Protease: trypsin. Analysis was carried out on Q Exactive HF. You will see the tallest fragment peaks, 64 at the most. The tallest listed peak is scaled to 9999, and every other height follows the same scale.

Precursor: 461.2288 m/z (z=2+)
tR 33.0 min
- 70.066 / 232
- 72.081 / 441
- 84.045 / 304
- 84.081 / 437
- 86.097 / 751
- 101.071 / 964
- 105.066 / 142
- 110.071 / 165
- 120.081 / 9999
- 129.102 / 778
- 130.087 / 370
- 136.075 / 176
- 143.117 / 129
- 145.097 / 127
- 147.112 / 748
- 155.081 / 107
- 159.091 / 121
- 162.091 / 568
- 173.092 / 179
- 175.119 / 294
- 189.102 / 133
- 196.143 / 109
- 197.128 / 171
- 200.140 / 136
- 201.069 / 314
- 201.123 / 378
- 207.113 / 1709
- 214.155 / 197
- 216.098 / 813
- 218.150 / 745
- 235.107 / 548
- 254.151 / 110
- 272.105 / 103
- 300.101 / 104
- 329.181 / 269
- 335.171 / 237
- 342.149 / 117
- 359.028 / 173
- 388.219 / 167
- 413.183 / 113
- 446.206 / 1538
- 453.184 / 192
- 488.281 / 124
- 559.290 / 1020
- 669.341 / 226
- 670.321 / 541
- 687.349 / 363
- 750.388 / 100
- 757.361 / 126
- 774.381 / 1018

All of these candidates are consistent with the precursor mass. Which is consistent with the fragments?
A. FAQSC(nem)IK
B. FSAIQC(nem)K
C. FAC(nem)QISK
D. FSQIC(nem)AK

The answer is D, FSQIC(nem)AK.

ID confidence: very strong
Fragment assignments: y1 (147.112), y2 (218.150), y3 (446.206), y4 (559.290), y5 (687.349), y6 (774.381), b2 (235.107), y1-H2O (129.102), y1-NH3 (130.087), y2-H2O (200.140), y2-NH3 (201.123), y5-NH3 (670.321), y6-NH3 (757.361), a2 (207.113), a3 (335.171), int. SQ (216.098), int. C(nem)A-CO (272.105), int. C(nem)A (300.101), int. SQI (329.181), int. IC(nem) (342.149), int. IC(nem)A (413.183), imm. Q-NH3 (84.045), imm. K-NH3 (84.081), imm. L/I (86.097), imm. Q (101.071), imm. F (120.081)